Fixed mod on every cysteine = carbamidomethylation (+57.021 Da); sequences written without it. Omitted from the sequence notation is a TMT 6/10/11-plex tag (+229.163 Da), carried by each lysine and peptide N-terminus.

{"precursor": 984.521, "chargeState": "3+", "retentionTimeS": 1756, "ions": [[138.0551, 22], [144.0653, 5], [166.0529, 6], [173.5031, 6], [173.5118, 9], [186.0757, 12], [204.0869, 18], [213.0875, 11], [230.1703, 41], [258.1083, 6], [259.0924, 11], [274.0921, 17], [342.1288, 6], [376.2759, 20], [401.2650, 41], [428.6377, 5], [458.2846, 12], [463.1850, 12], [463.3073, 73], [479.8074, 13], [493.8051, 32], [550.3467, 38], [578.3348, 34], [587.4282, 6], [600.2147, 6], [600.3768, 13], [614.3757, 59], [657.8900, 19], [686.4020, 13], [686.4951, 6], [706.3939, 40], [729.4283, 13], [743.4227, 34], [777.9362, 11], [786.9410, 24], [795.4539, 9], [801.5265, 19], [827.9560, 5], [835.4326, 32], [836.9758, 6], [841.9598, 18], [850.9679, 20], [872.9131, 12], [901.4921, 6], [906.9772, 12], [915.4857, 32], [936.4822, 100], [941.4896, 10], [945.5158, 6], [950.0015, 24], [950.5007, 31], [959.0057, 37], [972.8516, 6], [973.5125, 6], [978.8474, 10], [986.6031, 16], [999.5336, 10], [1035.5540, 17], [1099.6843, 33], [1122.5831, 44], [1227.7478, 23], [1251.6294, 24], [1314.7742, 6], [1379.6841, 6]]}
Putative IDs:
  KVDNALQSGNSQESVTEQDSK (99%)
Formula: C114[13C]12H210N31[15N]3O46; Calculated monoisotopic mass: 2950.5452 Da; Intensity explained: 80%; Precursor neutral mass: 2950.541 Da; Order not shown by the fragments: none
Identified fragments:
ion	m/z
tag ion	230.1703
int(QE)	258.1083
y_1	376.2759
b_3^2	401.2650
b_4^2	458.2846
y_2	463.3073
b_5^2	493.8051
b_6^2	550.3467
y_3	578.3348
b_1	587.4282
b_7^2	614.3757
b_8^2	657.8900
b_9^2	686.4020
b_2	686.4951
y_4	706.3939
b_10^2	743.4227
b_11-H2O^2	777.9362
b_11^2	786.9410
b_3	801.5265
y_5	835.4326
b_12-H2O^2	841.9598
b_12^2	850.9679
b_13-NH3^2	906.9772
b_13^2	915.4857
y_6	936.4822
b_14-H2O^2	950.0015
b_14-NH3^2	950.5007
b_14^2	959.0057
parent-NH3^3	978.8474
b_5	986.6031
b_15-H2O^2	999.5336
y_7	1035.5540
b_6	1099.6843
y_8	1122.5831
b_7	1227.7478
y_9	1251.6294
b_8	1314.7742
y_10	1379.6841

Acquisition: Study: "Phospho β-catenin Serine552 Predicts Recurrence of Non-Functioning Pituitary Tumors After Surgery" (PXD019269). The sample was prepared from Homo sapiens. The sample: material: pituitary tumour tissue; clinical group: non-functioning pituitary tumour; extract: TiO2 phosphopeptide enrichment; tmt channels: non-invasive/non-recurrent (126), invasive (127, 129), recurrent (130); fraction: bRPLC fraction 8. Digestion enzyme: trypsin. Run on LTQ Orbitrap, fragmented with HCD.